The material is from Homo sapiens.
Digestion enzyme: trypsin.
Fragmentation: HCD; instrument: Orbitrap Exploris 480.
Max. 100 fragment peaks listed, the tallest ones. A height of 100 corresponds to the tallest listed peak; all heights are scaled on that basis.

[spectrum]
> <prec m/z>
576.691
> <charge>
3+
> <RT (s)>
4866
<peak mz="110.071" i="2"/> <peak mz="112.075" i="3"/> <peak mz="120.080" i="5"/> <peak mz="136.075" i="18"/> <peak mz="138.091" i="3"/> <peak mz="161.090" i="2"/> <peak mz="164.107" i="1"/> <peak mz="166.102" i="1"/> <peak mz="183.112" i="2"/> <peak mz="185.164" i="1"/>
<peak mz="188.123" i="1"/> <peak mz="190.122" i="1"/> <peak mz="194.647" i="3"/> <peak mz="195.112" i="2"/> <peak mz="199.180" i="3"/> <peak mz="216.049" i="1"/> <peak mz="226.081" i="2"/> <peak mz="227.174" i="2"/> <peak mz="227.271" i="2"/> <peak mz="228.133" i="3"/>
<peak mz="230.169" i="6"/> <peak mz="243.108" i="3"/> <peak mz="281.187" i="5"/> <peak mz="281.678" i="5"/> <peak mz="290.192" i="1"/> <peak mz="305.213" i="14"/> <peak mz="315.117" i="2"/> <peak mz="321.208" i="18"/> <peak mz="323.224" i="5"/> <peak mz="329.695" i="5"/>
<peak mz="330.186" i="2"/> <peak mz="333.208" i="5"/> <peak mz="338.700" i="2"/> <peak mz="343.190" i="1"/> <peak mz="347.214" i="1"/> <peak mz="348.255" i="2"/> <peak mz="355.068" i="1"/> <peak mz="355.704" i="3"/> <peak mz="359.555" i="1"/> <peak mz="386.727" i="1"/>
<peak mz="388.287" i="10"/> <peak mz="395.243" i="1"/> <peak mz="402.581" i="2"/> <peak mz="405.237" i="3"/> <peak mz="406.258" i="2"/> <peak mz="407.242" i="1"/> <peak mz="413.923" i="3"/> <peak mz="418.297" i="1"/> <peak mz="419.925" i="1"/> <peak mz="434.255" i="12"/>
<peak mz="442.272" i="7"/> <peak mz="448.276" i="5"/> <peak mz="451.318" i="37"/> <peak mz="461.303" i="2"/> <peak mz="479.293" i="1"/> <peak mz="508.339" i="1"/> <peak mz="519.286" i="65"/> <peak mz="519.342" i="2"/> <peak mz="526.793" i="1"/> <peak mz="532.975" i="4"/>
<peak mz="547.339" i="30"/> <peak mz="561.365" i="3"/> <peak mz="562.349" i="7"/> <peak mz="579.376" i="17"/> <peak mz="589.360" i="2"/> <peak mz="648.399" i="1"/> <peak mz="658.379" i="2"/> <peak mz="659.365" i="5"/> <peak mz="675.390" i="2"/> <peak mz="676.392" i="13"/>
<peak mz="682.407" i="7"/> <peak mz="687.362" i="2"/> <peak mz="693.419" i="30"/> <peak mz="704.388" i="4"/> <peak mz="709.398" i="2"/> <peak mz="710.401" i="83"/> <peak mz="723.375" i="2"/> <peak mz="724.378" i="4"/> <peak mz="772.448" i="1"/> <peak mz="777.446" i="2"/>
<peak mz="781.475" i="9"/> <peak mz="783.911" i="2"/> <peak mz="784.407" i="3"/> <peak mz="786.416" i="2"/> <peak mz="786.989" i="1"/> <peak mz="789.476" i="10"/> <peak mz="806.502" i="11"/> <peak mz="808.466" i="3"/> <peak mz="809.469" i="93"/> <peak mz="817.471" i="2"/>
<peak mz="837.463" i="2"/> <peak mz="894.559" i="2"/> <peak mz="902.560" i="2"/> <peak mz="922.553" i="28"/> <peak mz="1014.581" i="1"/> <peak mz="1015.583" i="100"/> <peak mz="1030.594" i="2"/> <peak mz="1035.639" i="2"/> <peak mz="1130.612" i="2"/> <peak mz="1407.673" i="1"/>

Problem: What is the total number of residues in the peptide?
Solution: 9 amino acid residues.

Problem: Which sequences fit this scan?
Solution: [+304.2071]-ELYVILNQK[+304.2071] [near certain]

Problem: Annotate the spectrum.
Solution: {"imm. Y": 136.075, "internal IL-CO": 199.180, "internal IL": 227.174, "internal LN": 228.133, "internal NQ": 243.108, "y2-NH3^2": 281.678, "y2^2": 290.192, "intact tag": 305.213, "y3-NH3^2": 338.700, "y3^2": 347.214, "y4-NH3^2": 395.243, "a1": 406.258, "b1": 434.255, "y1": 451.318, "a2": 519.342, "b2": 547.339, "y2-H2O": 561.365, "y2-NH3": 562.349, "y2": 579.376, "y3-NH3": 676.392, "a3": 682.407, "y3": 693.419, "b3": 710.401, "a4": 781.475, "y4-NH3": 789.476, "y4": 806.502, "b4": 809.469, "a5": 894.559, "y5-NH3": 902.560, "b5": 922.553, "b6": 1035.639}

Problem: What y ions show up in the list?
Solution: y1, y2, y3 and y4.